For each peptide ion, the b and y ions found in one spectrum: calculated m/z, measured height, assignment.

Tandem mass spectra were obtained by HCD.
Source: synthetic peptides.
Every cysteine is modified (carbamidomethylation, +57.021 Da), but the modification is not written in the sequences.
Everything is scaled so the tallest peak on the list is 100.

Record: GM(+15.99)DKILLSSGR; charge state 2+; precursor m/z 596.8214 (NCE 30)
175.1190 7 y1
205.0641 10 b2
319.1725 7 y3
320.0911 9 b3
406.2045 32 y4
437.2794 10 y8^2
448.1860 9 b4
494.7929 8 y9^2
519.2885 39 y5
561.2701 21 b5
568.3106 9 y10^2
632.3726 100 y6
674.3542 8 b6
745.4567 73 y7
787.4382 6 b7
873.5516 9 y8
988.5786 19 y9

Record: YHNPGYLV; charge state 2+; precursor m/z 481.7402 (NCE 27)
118.0863 34 y1
231.1703 31 y2
285.1270 3 b5^2
301.1295 13 b2
366.6586 6 b6^2
394.2336 1 y3
415.1725 24 b3
423.2007 4 b7^2
548.3079 2 y5
569.2466 21 b5
732.3100 100 b6
845.3940 43 b7

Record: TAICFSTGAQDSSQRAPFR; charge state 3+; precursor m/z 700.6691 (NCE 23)
173.0921 22 b2
286.1761 16 b3
446.2068 8 b4
474.7541 4 y8^2
532.2676 1 y9^2
593.2752 4 b5
596.2969 3 y10^2
631.8154 4 y11^2
660.3262 18 y12^2
680.3073 7 b6
710.8500 18 y13^2
754.3660 53 y14^2
781.3549 2 b7
827.9003 71 y15^2
907.9156 100 y16^2
948.5010 1 y8
964.4576 30 y17^2
999.9761 2 y18^2

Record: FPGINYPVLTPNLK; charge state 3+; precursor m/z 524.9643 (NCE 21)
147.1128 3 y1
245.1284 9 b2
441.2764 9 y8^2
471.2926 7 y4
529.2769 30 b5
572.3402 8 y5
685.4243 23 y6
692.3402 100 b6
888.4614 16 b8

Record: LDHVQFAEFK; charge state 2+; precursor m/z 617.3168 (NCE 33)
147.1128 52 y1
229.1183 3 b2
294.1812 97 y2
366.1772 99 b3
370.6899 1 b6^2
406.2085 4 b7^2
423.2238 15 y3
465.2456 28 b4
494.2609 20 y4
503.2613 100 y8^2
560.7747 35 y9^2
593.3042 19 b5
641.3293 26 y5
740.3726 16 b6
769.3879 53 y6
811.4097 19 b7
868.4564 56 y7
940.4523 30 b8
1005.5153 10 y8
1087.5208 5 b9
1120.5422 4 y9

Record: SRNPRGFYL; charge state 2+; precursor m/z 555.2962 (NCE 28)
132.1019 12 y1
244.1404 12 b2
295.1652 25 y2
306.1722 19 b5^2
334.6830 5 b6^2
358.1833 17 b3
408.2172 5 b7^2
489.7488 19 b8^2
499.2551 100 y4
511.7802 5 y8^2
611.3372 2 b5
655.3562 2 y5
752.4090 26 y6
866.4519 29 y7

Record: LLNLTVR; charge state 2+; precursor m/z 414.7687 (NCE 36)
175.1190 46 y1
227.1754 13 b2
274.1874 10 y2
341.2183 4 b3
375.2350 21 y3
488.3191 24 y4
602.3621 100 y5
715.4461 28 y6

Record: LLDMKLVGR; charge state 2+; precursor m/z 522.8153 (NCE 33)
175.1190 9 y1
227.1754 26 b2
232.1404 14 y2
286.6976 9 y5^2
301.1725 1 b5^2
331.2088 22 y3
342.2024 50 b3
352.2178 33 y6^2
409.7313 58 y7^2
444.2929 58 y4
466.2733 64 y8^2
473.2428 2 b4
572.3879 43 y5
601.3378 3 b5
703.4283 38 y6
714.4219 4 b6
813.4903 2 b7
818.4553 100 y7
870.5117 1 b8
931.5394 11 y8

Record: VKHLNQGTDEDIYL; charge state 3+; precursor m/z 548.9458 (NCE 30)
132.1019 31 y1
228.1707 3 b2
295.1652 34 y2
365.2296 1 b3
439.7458 1 b8^2
478.3136 4 b4
497.2592 8 b9^2
561.7805 6 b10^2
592.3566 2 b5
619.2940 100 b11^2
675.8361 30 b12^2
720.4152 3 b6
757.3677 6 b13^2
777.4366 1 b7
878.4843 2 b8
993.5112 1 b9
1122.5538 1 b10
1237.5808 17 b11
1350.6648 3 b12